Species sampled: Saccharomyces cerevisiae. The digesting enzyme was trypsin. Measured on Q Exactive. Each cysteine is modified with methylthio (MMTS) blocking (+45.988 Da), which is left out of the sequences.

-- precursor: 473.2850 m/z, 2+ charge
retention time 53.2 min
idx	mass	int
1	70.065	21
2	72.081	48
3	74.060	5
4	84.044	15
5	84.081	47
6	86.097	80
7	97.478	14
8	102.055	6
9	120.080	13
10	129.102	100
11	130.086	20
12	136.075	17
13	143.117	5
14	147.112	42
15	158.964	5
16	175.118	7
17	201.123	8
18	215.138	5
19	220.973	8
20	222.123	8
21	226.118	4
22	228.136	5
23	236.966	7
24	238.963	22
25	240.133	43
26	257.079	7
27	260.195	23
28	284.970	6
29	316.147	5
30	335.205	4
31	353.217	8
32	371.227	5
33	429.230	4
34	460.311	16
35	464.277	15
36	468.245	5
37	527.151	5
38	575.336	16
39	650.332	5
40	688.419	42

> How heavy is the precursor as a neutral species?
The expression (m/z − 1.00728) × 2 evaluates to 944.555 Da.

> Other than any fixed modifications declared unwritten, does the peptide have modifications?
Modifications to report: none.

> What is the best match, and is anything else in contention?
#1 EKIDTVLK	99%

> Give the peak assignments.
147.112 → y1
260.195 → y2
460.311 → y4
575.336 → y5
688.419 → y6
371.227 → b3
129.102 → y1-H2O
130.086 → y1-NH3
240.133 → b2-H2O
353.217 → b3-H2O
468.245 → b4-H2O
102.055 → a1
464.277 → precursor-H2O^2+
201.123 → internal TV
316.147 → internal DTV
429.230 → internal IDTV
72.081 → imm(V)
74.060 → imm(T)
84.044 → imm(E-H2O)
84.081 → imm(K-NH3)
86.097 → imm(L/I)